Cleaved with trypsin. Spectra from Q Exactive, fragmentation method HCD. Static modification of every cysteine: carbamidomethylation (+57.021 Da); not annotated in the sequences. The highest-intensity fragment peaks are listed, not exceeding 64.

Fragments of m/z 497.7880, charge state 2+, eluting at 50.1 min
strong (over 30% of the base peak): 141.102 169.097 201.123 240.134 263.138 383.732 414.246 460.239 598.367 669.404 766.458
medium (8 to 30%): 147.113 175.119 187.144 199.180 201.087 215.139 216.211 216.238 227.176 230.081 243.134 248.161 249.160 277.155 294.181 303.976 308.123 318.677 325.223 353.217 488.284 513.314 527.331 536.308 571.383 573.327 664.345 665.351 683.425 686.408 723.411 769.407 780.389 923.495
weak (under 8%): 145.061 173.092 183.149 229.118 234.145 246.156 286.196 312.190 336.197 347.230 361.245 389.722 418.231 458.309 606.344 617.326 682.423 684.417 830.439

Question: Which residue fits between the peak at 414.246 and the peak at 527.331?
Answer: The residue mass of leucine or isoleucine (L/I) is 113.084, which matches the gap of 113.085.

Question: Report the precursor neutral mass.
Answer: 993.561 Da, which is the difference m/z − 1.00728 multiplied by 2.

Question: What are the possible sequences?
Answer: DIPAALPAAR - 0.99

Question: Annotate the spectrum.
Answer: 175.12 [y1+], 201.12 [a2+], 229.12 [b2+], 240.13 [internal-PAA], 246.16 [y2+], 353.22 [internal-IPAA], 383.73 [y8++], 414.25 [y4+], 527.33 [y5+], 598.37 [y6+], 669.40 [y7+], 766.46 [y8+]

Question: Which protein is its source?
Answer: Protein YIPF3 (YIPF3, Q0VC12), residues 318 to 327.

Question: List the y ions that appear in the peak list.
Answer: y1, y2, y4, y5, y6, y7 and y8.

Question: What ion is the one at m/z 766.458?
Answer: The m/z 766.458 peak is y8+, meaning the last 8 residues (PAALPAAR), charge 1+.